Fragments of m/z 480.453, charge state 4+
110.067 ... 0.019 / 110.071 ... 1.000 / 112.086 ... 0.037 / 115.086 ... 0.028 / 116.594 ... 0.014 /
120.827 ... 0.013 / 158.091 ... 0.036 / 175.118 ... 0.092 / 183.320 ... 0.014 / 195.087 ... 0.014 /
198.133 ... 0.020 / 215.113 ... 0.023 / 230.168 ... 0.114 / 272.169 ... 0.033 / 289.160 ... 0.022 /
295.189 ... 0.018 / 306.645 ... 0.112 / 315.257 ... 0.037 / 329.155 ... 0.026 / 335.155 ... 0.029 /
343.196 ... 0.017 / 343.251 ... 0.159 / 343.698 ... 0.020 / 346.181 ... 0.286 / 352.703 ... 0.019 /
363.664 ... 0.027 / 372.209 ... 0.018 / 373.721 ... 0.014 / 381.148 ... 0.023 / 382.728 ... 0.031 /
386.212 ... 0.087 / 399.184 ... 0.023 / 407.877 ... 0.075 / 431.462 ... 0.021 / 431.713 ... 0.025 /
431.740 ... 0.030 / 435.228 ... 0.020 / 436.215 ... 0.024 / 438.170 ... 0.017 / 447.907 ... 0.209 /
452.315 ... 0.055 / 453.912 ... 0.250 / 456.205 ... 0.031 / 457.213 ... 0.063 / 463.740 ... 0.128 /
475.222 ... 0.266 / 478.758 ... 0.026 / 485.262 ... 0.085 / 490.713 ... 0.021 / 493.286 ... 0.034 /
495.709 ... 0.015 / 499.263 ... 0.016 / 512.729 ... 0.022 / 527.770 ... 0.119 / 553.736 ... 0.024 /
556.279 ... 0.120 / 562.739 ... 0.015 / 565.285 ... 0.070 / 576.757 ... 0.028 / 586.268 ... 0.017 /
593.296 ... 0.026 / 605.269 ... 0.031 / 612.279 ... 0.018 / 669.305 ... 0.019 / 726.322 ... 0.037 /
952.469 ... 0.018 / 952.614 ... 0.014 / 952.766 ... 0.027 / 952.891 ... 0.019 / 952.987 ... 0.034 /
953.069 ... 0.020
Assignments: 110.071 is H immonium; 346.181 is y4+; 475.222 is y5+; 343.251 is b1+; 230.168 is cleaved tag; 306.645 is y6++; 175.118 is y1+; 457.213 is y5-H2O+; 452.315 is a2+; 726.322 is y8+; 112.086 is R-NH3 immonium; 315.257 is a1+; 158.091 is y1-NH3+; 456.205 is y11++; 605.269 is b11-H3PO4++; 335.155 is y7++; 576.757 is b10-H3PO4++; 363.664 is y8++; 329.155 is y4-NH3+; 381.148 is internal-GGHE; 399.184 is y9++; 215.113 is y2-NH3+; 512.729 is b8-H3PO4++; 289.160 is y3+; 490.713 is y12-H3PO4++; 343.698 is b4-H3PO4++; 669.305 is y7+; 612.279 is y6+; 372.209 is b5-H3PO4++; 195.087 is internal-GH
Putative peptide: [+229.1629]-LHHS[+79.9663]GS[+79.9663]GGAGGHEGGGR
Chance of being right: 0.99
PTMs: a TMT 6/10/11-plex tag on the N-terminus, phosphorylation on S4 and phosphorylation on S6 | Theoretical neutral mass: 1917.7835 Da | Share of listed intensity explained: 60% | Species: Chlamydomonas reinhardtii | Observed mass: 1917.783 Da | Order not fixed by the main ion series: H2-S6

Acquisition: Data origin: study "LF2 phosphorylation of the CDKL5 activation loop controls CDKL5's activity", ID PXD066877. The sample originates from Chlamydomonas reinhardtii. The sample: method: TMT 6-plex, Q Exactive Plus. Digestion protease: trypsin. MS/MS fragmentation: HCD.